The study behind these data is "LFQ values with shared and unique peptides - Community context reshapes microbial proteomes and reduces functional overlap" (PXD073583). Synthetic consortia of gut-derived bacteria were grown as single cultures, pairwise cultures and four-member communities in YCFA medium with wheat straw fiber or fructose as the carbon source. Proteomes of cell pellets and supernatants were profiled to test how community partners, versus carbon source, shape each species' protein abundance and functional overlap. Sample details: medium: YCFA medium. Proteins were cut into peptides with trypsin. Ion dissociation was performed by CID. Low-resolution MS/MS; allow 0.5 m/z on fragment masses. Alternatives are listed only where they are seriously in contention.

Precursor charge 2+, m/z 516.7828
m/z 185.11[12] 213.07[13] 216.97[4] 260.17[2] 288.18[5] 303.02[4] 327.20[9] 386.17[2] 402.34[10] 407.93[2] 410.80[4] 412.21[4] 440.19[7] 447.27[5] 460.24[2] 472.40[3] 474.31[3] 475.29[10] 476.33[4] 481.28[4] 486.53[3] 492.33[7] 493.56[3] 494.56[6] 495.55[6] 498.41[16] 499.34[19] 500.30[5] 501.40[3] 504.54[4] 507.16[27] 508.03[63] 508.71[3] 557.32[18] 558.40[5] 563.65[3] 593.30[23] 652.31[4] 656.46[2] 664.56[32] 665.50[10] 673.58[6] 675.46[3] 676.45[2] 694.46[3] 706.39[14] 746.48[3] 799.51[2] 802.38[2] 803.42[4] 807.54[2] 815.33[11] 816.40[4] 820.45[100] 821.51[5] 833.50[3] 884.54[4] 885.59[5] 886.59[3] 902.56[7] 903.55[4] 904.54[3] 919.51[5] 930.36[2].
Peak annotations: 185.11 [a2]; 213.07 [b2]; 327.20 [b3]; 474.31 [y4-H2O]; 475.29 [y4-NH3]; 476.33 [y4-NH3+i]; 492.33 [y4]; 508.03 [precursor-H2O^2]; 593.30 [y5]; 652.31 [b6-H2O]; 706.39 [y6]; 799.51 [b7]; 802.38 [y7-H2O]; 803.42 [y7-NH3]; 820.45 [y7]; 821.51 [y7+i]; 902.56 [y8-NH3]; 903.55 [y8-NH3+i]; 919.51 [y8]
Match: IVNLTEESK
Match confidence: near certain
Mods: none; Molecular formula: C44H77N11O17; Error: +1.1 ppm; Share of listed intensity explained: 51%; Backbone bonds with an ion: 6 of 8; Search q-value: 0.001; Protein's organism: Butyrivibrio fibrisolvens; Residues whose order the peaks leave open: S8-K9